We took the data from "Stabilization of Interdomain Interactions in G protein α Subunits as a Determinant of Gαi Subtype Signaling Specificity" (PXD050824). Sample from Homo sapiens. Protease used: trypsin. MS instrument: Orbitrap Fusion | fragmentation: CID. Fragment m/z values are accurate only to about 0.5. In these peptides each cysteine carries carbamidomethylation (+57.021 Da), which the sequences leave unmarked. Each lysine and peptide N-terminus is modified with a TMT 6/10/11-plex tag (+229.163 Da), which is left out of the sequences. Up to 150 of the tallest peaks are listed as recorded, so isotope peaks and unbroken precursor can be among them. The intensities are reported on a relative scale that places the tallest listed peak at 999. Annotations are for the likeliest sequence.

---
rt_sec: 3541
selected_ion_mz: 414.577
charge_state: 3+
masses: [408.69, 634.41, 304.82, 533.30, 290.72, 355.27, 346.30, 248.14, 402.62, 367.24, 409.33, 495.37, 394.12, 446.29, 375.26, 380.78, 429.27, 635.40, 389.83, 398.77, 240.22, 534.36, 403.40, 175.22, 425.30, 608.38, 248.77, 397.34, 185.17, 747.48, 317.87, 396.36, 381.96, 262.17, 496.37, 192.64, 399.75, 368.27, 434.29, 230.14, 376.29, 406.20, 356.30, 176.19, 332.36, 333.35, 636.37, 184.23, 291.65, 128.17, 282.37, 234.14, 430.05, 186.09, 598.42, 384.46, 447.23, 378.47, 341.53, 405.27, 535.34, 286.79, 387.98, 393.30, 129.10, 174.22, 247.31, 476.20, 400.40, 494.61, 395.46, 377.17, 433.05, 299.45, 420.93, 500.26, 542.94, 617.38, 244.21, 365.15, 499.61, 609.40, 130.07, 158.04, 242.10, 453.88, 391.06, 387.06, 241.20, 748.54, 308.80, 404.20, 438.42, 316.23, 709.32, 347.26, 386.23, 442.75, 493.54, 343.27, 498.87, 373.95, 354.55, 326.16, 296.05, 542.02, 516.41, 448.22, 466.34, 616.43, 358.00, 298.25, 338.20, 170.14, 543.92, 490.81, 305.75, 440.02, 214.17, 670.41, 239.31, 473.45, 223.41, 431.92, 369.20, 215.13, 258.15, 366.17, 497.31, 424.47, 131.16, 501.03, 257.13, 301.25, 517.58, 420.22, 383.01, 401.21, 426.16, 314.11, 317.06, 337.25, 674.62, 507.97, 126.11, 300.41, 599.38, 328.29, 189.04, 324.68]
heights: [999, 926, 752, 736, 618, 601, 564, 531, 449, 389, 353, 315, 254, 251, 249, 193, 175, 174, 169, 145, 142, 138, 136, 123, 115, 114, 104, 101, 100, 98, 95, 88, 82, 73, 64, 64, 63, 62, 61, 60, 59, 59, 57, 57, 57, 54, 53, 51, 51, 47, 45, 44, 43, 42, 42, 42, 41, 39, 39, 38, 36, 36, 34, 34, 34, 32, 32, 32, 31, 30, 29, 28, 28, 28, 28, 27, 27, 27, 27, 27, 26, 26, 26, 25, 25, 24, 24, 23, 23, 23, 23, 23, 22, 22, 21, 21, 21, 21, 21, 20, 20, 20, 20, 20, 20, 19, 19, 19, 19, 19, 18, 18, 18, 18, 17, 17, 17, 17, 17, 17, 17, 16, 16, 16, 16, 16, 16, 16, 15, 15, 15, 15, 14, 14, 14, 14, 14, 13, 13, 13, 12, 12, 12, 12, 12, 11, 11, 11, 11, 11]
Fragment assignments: 175.22 y1 +R, 262.17 y2 +S, 375.26 y3 +L, 446.29 y4 +A, 533.30 y5 +S, 634.41 y6 +T, 317.87 y6(2+), 747.48 y7 +L, 367.24 b1 +H, 495.37 b2 +Q, 248.14 b2(2+), 608.38 b3 +L, 304.82 b3(2+), 355.27 b4(2+) +T, 398.77 b5(2+) +S, 244.21 y2-H2O, 346.30 b4-H2O(2+), 389.83 b5-H2O(2+), 425.30 b6-H2O(2+), 429.27 y4-NH3 or y8-H2O(2+), 408.69 precursor-H2O(3+), 368.27 b1+i, 376.29 y3+i, 447.23 y4+i, 496.37 b2+i, 609.40 b3+i, 635.40 y6+i, 748.54 y7+i
Peptide: HQLTSALSR
Est. probability: 0.99
PTMs: only the fixed ones; Theoretical neutral mass: 1240.7091 Da; Share of listed intensity explained: 58%; Bond coverage: 8 of 8; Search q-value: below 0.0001; Observed mass: 1240.709 Da; Residues whose order the peaks leave open: none